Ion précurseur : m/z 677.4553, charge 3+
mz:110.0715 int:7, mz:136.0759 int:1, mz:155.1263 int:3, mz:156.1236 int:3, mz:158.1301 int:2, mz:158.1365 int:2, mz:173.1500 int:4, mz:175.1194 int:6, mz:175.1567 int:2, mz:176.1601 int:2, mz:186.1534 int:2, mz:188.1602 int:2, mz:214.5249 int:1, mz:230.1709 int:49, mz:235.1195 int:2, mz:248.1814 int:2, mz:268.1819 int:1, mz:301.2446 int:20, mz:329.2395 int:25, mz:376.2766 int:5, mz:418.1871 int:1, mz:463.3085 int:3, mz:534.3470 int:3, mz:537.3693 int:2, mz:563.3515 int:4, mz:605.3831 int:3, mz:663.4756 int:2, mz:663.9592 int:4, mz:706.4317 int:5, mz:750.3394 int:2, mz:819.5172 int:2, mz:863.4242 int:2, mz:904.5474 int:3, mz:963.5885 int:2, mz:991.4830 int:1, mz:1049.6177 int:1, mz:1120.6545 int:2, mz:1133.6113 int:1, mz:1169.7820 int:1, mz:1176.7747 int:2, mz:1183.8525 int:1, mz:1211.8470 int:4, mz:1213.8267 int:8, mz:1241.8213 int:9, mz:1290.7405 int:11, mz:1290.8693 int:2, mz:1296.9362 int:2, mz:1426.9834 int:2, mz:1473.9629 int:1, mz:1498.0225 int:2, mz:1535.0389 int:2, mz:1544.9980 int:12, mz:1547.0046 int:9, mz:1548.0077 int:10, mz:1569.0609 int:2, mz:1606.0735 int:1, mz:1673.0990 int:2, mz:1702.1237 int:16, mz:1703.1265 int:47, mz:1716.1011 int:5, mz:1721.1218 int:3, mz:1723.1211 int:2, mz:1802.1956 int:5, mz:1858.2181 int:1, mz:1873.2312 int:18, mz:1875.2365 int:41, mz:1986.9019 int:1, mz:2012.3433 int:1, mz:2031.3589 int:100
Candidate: (+229.16)-VPAK(+229.16)K(+229.16)ITAASK(+229.16) [very high, 99%]
PTMs: a TMT 6/10/11-plex tag on the N-terminus, a TMT 6/10/11-plex tag on K4, a TMT 6/10/11-plex tag on K5 and a TMT 6/10/11-plex tag on K11 | Elemental formula: C82[13C]16H172N18[15N]4O22 | Calculated mass: 2029.3435 Da | Error: +0.3 ppm | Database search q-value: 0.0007 | Protein: Large ribosomal subunit protein eL14 (RPL14, P50914) | Protein positions: 161-171 | Measured neutral mass: 2029.344 Da | Residues the ladder does not order: P2-K4
Peak assignments: 230.1709 [intact tag] | 301.2446 [a1] | 329.2395 [b1] | 376.2766 [y1] | 463.3085 [y2] | 534.3470 [y3] | 605.3831 [y4] | 706.4317 [y5] | 819.5172 [y6] | 1176.7747 [y7] | 1183.8525 [a5] | 1211.8470 [b5] | 1702.1237 [y10]

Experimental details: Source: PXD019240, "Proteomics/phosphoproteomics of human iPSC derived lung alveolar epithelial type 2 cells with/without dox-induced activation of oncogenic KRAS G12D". The biological material was derived from Homo sapiens. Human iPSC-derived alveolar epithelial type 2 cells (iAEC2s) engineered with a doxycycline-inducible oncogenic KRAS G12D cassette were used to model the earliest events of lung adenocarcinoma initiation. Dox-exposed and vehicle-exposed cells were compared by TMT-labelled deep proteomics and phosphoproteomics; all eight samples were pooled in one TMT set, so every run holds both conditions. Enzymatic digestion was performed using trypsin. Instrument | Q Exactive HF-X. Fragment peaks have been charge-reduced to 1+ wherever their charge could be determined.